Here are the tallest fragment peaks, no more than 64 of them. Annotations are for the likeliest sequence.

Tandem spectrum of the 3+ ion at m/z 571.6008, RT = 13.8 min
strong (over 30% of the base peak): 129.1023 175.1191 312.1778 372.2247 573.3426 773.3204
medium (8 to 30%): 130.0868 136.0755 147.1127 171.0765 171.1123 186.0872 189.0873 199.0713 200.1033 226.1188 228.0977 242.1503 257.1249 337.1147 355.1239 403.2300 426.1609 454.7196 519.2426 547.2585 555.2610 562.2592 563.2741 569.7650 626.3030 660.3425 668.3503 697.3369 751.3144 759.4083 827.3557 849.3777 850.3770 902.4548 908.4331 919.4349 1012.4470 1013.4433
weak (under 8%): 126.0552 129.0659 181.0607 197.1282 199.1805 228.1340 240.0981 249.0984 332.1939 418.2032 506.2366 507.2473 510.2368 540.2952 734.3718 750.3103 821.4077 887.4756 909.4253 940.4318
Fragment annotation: {"175.12": "y1 +R", "312.18": "y2 +H", "540.30": "y4 +LD", "734.37": "y6 +GH", "821.41": "y7 +S", "908.43": "y8 +S", "454.72": "y8²⁺", "519.24": "y9²⁺ +E", "569.77": "y10²⁺ +T", "626.30": "y11²⁺ +L", "510.24": "y9-H2O²⁺", "199.07": "b2-H2O", "189.09": "a2"}
First choice: ESSSALTESSGHLDHR
Posterior probability: 0.99
PTMs: none
Formula: C68H109N23O29
Calculated mass: 1711.7762 Da
Precursor error: +2.6 ppm
Protein match: Microtubule-actin cross-linking factor 1, isoforms 6/7 (MACF1, O94854)
Protein positions: 170-185
Measured neutral mass: 1711.781 Da
Residues the ladder does not order: E1-A5, G11-H12, L13-D14

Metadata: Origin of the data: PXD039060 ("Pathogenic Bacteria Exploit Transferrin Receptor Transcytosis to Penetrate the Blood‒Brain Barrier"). The sample was taken from Homo sapiens. Recorded for this sample: strain: HBMEC (human brain microvascular endothelial cells). The digesting enzyme was trypsin. Fragment spectra were generated by HCD and measured on Q Exactive HF.